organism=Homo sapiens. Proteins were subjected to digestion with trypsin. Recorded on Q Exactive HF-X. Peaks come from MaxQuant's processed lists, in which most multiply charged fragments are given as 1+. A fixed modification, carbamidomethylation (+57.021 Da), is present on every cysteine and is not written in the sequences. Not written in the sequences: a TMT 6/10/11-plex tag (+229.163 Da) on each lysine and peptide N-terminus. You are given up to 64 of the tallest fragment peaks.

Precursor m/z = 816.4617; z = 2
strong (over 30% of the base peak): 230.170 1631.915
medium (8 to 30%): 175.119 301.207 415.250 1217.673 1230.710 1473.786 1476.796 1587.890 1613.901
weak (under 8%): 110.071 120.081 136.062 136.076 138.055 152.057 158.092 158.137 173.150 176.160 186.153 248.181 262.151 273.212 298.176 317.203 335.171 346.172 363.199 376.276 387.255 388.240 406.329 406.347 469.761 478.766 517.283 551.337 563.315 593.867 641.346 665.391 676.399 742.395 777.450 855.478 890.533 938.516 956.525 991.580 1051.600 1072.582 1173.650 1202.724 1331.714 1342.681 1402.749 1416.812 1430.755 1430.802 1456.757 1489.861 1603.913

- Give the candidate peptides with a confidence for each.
  ANPETLTITVTSR, probability 99%

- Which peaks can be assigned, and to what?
  158.092 y(1)-17; 175.119 y(1); 230.170 intact tag; 262.151 y(2); 273.212 a(1); 301.207 b(1); 346.172 y(3)-17; 363.199 y(3); 387.255 a(2); 415.250 b(2); 563.315 y(5); 641.346 b(4); 676.399 y(6); 742.395 b(5); 777.450 y(7); 855.478 b(6); 890.533 y(8); 938.516 b(7)-18; 956.525 b(7); 991.580 y(9); 1051.600 b(8)-18; 1217.673 y(11); 1331.714 y(12); 1631.915 parent

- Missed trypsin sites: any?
  No.